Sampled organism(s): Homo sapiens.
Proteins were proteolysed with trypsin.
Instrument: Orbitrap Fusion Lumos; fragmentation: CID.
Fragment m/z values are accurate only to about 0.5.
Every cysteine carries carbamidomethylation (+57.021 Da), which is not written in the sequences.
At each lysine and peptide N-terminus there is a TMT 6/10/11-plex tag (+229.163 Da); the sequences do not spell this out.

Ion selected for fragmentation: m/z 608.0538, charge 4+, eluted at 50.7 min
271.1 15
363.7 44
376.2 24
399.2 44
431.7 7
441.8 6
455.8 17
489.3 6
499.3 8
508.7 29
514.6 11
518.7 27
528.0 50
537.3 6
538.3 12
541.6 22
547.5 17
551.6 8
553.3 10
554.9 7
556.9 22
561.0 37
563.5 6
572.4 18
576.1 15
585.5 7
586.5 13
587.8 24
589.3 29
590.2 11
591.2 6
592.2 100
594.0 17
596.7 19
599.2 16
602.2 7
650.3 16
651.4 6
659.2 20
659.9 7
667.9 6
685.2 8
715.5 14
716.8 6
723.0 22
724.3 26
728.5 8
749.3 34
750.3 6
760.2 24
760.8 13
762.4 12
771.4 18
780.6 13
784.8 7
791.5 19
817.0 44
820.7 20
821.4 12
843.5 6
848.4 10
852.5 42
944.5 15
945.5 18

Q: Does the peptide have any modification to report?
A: Yes. Modification(s): oxidation on M16.

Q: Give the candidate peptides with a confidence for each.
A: PVYHALSDCGDHVVIM[Oxidation]NTR, probability 99%

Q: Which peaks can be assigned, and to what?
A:
- y4+, 537.3
- y5+, 650.3
- y6+, 749.3
- y7+, 848.4
- y11++, 659.2
- y12++, 716.8
- y13++, 760.2
- y14++, 817.0
- y15++, 852.5
- b3+, 589.3
- b4++, 363.7
- b5++, 399.2
- b6++, 455.8
- b7++, 499.3
- b8++, 556.9
- b11++, 723.0
- b12++, 791.5
- b12+++, 528.0
- b13+++, 561.0
- y15-H2O++, 843.5
- b3+ iso1, 590.2
- y5+ iso1, 651.4
- y6+ iso1, 750.3

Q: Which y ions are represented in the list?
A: y4, y5, y6, y7, y11, y12, y13, y14 and y15.

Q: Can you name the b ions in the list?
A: b3, b4, b5, b6, b7, b8, b11, b12 and b13.

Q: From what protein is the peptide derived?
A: Large ribosomal subunit protein uL13m (MRPL13, Q9BYD1), residues 45 to 63.

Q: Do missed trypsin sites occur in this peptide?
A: It has none.